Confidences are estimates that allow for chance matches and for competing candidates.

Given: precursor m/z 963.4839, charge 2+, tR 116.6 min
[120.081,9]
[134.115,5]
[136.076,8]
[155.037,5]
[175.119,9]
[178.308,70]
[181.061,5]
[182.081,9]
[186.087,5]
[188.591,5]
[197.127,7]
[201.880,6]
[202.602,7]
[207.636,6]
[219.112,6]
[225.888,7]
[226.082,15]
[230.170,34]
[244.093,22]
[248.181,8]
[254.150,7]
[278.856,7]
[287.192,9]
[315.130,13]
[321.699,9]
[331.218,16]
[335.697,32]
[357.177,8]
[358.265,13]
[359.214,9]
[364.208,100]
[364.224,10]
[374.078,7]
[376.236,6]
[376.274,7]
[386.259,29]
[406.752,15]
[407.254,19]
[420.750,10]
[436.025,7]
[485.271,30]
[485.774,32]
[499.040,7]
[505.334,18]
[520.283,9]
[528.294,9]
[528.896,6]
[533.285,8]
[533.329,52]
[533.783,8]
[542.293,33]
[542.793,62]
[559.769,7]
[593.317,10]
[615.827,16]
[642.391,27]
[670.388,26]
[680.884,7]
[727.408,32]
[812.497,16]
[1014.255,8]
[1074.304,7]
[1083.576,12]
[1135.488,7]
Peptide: [TMT6plex]-GVFHGIENFINEASY
P(correct): 99%
Mods: a TMT 6/10/11-plex tag on the N-terminus; Intensity explained: 41%; Backbone bonds with an ion: 9 of 14; Protein match: Glutamate dehydrogenase 1, mitochondrial (Glud1, P26443); Protein positions: 275-289; Organism: Mus musculus; Precursor neutral mass: 1924.953 Da; Cleavage: one end was not made by the enzyme
Marked peaks: immonium F = 120.081, immonium Y = 136.076, y1 = 182.081, whole tag = 230.170, b1 = 287.192, int. NEA = 315.130, int. IEN = 357.177, a2 = 358.265, b2 = 386.259, b7^2 = 485.271, b7^2 iso1 = 485.774, a3 = 505.334, b8-18^2 = 533.285, b3 = 533.329, b8-17^2 = 533.783, b8^2 = 542.293, b9^2 = 615.827, a4 = 642.391, b4 = 670.388, b5 = 727.408, b8 = 1083.576

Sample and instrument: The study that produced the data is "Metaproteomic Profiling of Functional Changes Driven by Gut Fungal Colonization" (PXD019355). The specimen is from Mus musculus. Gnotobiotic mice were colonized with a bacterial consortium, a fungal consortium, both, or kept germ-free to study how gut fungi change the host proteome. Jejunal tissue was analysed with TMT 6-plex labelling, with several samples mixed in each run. Conditions of this sample: material: jejunal tissue. Proteolysis was carried out with trypsin. Which instrument and fragmentation? Orbitrap Fusion Lumos and HCD.